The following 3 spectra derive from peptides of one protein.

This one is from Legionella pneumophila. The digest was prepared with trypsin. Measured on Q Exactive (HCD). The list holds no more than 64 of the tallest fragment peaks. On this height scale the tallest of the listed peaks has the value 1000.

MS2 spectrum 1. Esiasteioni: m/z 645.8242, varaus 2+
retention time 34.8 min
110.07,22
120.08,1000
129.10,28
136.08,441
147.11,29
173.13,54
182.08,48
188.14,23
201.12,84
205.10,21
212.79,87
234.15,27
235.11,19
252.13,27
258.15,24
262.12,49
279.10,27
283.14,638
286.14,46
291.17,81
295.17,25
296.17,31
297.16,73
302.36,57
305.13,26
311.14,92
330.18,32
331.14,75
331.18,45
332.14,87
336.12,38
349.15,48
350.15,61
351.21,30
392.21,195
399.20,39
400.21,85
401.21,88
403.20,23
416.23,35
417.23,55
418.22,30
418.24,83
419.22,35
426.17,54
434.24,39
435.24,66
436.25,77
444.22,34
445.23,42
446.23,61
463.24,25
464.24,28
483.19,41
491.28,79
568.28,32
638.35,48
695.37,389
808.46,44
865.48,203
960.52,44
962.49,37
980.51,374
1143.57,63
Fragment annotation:
m/z 147.11: y1
m/z 234.15: y2
m/z 291.17: y3
m/z 392.21: y4
m/z 491.28: y5
m/z 638.35: y6
m/z 695.37: y7
m/z 808.46: y8
m/z 865.48: y9
m/z 980.51: y10
m/z 1143.57: y11
m/z 311.14: b2
m/z 426.17: b3
m/z 483.19: b4
m/z 129.10: y1-H2O
m/z 962.49: y10-H2O
m/z 283.14: a2
m/z 173.13: int VT-CO
m/z 201.12: int VT
m/z 205.10: int GF
m/z 258.15: int VTG
m/z 279.10: int YD
m/z 286.14: int DGI
m/z 336.12: int YDG
m/z 120.08: immonium F
m/z 136.08: immonium Y
Potential peptides:
1) FYDGIGFVTGSK (0.99)

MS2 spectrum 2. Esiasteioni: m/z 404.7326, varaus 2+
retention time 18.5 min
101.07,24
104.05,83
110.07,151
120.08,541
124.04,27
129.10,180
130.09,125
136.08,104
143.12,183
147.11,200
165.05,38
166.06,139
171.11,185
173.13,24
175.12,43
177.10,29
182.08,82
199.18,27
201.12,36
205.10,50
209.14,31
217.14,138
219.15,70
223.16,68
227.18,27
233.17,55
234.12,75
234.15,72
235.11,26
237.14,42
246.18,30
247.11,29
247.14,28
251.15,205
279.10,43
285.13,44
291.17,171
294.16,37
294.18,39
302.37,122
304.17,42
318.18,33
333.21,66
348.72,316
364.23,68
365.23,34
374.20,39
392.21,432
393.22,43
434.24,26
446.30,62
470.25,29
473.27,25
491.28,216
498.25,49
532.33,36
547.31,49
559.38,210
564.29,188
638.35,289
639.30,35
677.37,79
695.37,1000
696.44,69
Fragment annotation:
m/z 147.11: y1
m/z 234.15: y2
m/z 291.17: y3
m/z 392.21: y4
m/z 491.28: y5
m/z 638.35: y6
m/z 695.37: y7
m/z 171.11: b2
m/z 318.18: b3
m/z 129.10: y1-H2O
m/z 130.09: y1-NH3
m/z 374.20: y4-H2O
m/z 473.27: y5-H2O
m/z 143.12: a2
m/z 173.13: int VT-CO
m/z 177.10: int GF-CO
m/z 201.12: int VT
m/z 205.10: int GF
m/z 219.15: int FV-CO
m/z 247.14: int FV
m/z 304.17: int GFV
m/z 120.08: immonium F
Potential peptides:
1) IGFVTGSK (0.99)

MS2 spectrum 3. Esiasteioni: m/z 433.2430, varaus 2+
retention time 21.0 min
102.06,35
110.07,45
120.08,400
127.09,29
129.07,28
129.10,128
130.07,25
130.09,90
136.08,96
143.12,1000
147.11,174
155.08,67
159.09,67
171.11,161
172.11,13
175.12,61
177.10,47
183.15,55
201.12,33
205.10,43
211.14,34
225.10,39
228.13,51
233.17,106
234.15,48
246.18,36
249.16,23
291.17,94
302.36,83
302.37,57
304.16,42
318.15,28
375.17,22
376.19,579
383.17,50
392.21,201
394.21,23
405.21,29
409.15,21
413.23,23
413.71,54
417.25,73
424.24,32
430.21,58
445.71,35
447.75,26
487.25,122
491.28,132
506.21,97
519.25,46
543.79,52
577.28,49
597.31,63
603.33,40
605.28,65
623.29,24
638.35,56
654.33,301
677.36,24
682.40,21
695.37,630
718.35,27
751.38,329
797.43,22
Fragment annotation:
m/z 147.11: y1
m/z 234.15: y2
m/z 291.17: y3
m/z 392.21: y4
m/z 491.28: y5
m/z 638.35: y6
m/z 695.37: y7
m/z 171.11: b2
m/z 228.13: b3
m/z 129.10: y1-H2O
m/z 130.09: y1-NH3
m/z 677.36: y7-H2O
m/z 143.12: a2
m/z 424.24: precursor-H2O^2
m/z 177.10: int GF-CO
m/z 201.12: int VT
m/z 205.10: int GF
m/z 405.21: int GFVT
m/z 120.08: immonium F
Potential peptides:
1) GIGFVTGSK (0.99)

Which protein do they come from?
Major outer membrane protein (lpg2961, Q5ZRC1).

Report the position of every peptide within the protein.
FYDGIGFVTGSK (211-222), GIGFVTGSK (214-222), IGFVTGSK (215-222).

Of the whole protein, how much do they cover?
Residue count: 12 covered of 288 total (4%).